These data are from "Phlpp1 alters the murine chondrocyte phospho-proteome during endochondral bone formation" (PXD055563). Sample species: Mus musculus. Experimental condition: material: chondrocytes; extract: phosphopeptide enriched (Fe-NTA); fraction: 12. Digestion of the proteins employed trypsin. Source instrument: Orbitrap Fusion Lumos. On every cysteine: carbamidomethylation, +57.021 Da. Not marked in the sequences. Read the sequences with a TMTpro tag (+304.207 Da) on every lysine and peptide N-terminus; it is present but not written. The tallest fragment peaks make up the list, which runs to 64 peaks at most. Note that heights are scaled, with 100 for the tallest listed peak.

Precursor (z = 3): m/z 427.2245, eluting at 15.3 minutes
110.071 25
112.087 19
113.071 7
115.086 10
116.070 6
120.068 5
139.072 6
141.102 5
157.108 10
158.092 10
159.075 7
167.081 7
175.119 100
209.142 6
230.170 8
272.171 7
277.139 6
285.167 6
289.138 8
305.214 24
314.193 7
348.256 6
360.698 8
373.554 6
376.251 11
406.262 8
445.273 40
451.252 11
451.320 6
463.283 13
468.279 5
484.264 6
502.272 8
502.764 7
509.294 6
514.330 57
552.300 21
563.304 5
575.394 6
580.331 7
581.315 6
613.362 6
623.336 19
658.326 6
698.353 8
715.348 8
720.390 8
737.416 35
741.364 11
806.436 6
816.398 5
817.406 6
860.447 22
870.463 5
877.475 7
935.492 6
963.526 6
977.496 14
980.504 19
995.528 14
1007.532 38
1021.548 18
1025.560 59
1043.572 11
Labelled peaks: 175.119 y1 | 468.279 y3 | 285.167 y4++ | 737.416 y6 | 376.251 b1 | 157.108 y1-H2O | 158.092 y1-NH3 | 314.193 y2-NH3 | 451.252 y3-NH3 | 552.300 y4-NH3 | 623.336 y5-NH3 | 720.390 y6-NH3 | 360.698 y6-NH3++ | 806.436 y7-H3PO4 | 445.273 b2-H3PO4 | 613.362 b4-H3PO4 | 348.256 a1 | 563.304 int. PATHR | 110.071 Imm-H | 112.087 Imm-R-NH3 | 305.214 tag ion
Assignment: AS[Phospho]PATHRR - 0.99
Modifications: phosphorylation on S2; Molecular formula: C44[13C]7H88N17[15N]2O17P; Error: -0.2 ppm; Share of listed intensity explained: 44%; Bond coverage: 5 of 7; Protein: Serine/arginine repetitive matrix protein 2 (Srrm2, Q8BTI8); Position in protein: 1824-1831; Taxon: Mus musculus; Order not shown by the fragments: P3-A4, H6-R7